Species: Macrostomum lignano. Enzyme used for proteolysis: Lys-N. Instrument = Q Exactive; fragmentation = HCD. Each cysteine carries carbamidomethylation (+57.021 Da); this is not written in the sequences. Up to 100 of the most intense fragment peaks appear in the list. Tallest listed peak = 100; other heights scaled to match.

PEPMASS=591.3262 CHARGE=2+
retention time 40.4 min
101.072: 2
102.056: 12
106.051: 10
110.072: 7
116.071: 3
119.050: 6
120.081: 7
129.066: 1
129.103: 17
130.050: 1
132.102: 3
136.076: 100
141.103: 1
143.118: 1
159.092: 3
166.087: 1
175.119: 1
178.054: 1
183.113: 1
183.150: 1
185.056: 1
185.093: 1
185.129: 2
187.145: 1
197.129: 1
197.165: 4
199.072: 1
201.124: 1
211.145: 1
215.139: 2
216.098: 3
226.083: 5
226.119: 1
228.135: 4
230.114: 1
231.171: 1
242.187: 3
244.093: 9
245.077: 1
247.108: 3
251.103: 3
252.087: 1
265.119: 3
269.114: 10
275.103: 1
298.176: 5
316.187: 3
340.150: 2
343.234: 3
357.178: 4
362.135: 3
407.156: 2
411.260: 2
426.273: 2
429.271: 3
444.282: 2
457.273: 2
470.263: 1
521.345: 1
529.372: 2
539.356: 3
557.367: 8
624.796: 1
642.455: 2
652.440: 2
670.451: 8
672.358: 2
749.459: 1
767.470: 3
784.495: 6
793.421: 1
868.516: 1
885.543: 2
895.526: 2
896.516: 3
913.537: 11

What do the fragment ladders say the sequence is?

Taking the precursor at m/z 591.3262 with its charge of 2+, we get a neutral mass of 1180.638 Da.

b series from the N-terminal end, starting value H+ (1.007):
b2 242.187: +241.180 = maybe K + L/I; order not shown
b3 343.234: +101.047 = T
b4 444.282: +101.048 = T
b5 557.367: +113.085 = L/I
b6 670.451: +113.084 = L/I
b7 784.495: +114.044 = N
b8 913.537: +129.042 = E
Remainder from the last b ion to MH+ minus water: 250.10 = maybe S + Y; order not shown

From these steps alone: [gap 241.180]TTLLNE[gap 250.10]. L stands for leucine or isoleucine, which have the same mass.

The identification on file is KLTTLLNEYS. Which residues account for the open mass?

241.180: KL, 241.179 by calculation
250.10: YS, 250.095 by calculation
The whole peptide comes to 1180.634 Da, against 1180.638 measured.

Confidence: firm
Identified fragments: y1 (106.051); y2 (269.114); b2 (242.187); b3 (343.234); b4 (444.282); b5 (557.367); b6 (670.451); b7 (784.495); b8 (913.537); b8++ (457.273); y2-H2O (251.103); b4-H2O (426.273); b5-H2O (539.356); b6-H2O (652.440); b7-NH3 (767.470); b8-H2O (895.526); b8-NH3 (896.516); a5 (529.372); a6 (642.455); a8 (885.543); internal LT-CO (187.145); internal LT-H2O (197.129); internal LT (215.139); internal NE-CO (216.098); internal NE-H2O (226.083); internal LN (228.135); internal NE (244.093); internal LTT-H2O (298.176); internal LTT (316.187); internal LNE (357.178); internal NEY (407.156); internal LTTL (429.271); internal LLNE (470.263); Imm-E (102.056); Imm-Y (136.076)